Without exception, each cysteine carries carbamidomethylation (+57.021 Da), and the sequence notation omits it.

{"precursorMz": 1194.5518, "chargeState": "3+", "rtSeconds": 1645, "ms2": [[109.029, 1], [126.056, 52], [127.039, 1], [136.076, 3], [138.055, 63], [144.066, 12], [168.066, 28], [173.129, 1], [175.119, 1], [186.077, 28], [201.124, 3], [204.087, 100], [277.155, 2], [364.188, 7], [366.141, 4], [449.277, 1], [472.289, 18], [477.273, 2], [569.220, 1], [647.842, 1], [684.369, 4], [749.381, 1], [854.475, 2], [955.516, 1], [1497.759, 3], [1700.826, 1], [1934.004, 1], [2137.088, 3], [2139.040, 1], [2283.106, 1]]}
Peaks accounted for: {"y1": 175.119, "y4": 472.289, "y6": 684.369, "y8": 854.475, "y9": 955.516, "y12++": 647.842, "b2": 201.124, "b3": 364.188, "b4": 477.273, "a2": 173.129, "a4": 449.277, "HexNAc fragment oxonium": 138.055, "HexNAc fragment oxonium": 144.066, "HexNAc-2H2O oxonium": 168.066, "HexNAc-H2O oxonium": 186.077, "HexNAc oxonium": 204.087, "HexHexNAc oxonium": 366.141, "Y0": 1934.004, "Y1": 2137.088, "int. YL": 277.155, "imm. Y": 136.076}
Call: TVYLYPNQTGLPDPLSR plus an N-glycan near 1648 Da; its composition is open, probability 0.90
Neutral mass: 3580.634 Da

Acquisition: Source species: Homo sapiens. Experimental condition: material: articular cartilage; extract: deep zone. The peptides come from proteins digested with trypsin. MS/MS acquired on Q Exactive.